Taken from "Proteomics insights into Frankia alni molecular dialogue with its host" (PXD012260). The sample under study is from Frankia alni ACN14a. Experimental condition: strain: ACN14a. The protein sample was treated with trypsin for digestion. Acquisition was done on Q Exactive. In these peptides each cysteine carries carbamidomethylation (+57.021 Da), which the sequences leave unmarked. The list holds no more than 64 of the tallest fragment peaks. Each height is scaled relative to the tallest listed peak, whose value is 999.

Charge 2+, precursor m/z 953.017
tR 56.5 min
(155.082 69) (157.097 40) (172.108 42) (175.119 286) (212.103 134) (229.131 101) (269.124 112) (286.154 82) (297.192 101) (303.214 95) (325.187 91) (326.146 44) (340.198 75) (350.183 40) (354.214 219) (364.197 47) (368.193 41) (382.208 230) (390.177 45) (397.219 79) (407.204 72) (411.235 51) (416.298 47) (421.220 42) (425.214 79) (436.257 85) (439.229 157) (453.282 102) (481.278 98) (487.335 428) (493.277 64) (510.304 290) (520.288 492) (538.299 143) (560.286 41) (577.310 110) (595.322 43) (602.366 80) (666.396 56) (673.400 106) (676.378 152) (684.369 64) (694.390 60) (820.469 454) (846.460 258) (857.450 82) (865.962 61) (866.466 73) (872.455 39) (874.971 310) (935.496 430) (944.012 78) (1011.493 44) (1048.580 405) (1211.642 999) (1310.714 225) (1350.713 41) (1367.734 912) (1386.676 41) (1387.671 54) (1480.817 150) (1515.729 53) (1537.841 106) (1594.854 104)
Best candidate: GVGPGGLGVYLDFADAIKR
Certainty: almost certain, 99%
Alternative assignments: nothing close
PTMs: none
Chemical formula: C87H137N23O25
Calculated monoisotopic mass: 1904.0156 Da
Intensity explained: 85%
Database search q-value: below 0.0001
Species: Frankia alni
Explained peaks: 1211.642: y10 | 1367.734: y12 | 520.288: b7-H2O | 820.469: y7 | 935.496: y8 | 487.335: y4 | 1048.580: y9 | 874.971: y17++ | 510.304: a7 | 175.119: y1 | 846.460: y16++ | 382.208: internal PGGLG | 1310.714: y11 | 676.378: b9-H2O | 1480.817: y13 | 538.299: b7 | 212.103: internal GPG | 269.124: internal GPGG | 577.310: b8-H2O | 673.400: y6 | 1537.841: y14 | 1594.854: y15 | 481.278: internal PGGLGV | 303.214: y2 | 325.187: internal PGGL | 857.450: b10 | 602.366: y5 | 397.219: a6 | 425.214: b6 | 944.012: prec-H2O++ | 340.198: a5 | 866.466: y17-NH3++ | 407.204: b6-H2O | 155.082: internal GP | 684.369: y12++ | 865.962: b18++ | 694.390: b9 | 666.396: a9 | 416.298: y3 | 595.322: b8 | 368.193: b5 | 1350.713: y12-NH3 | 157.097: b2 | 350.183: b5-H2O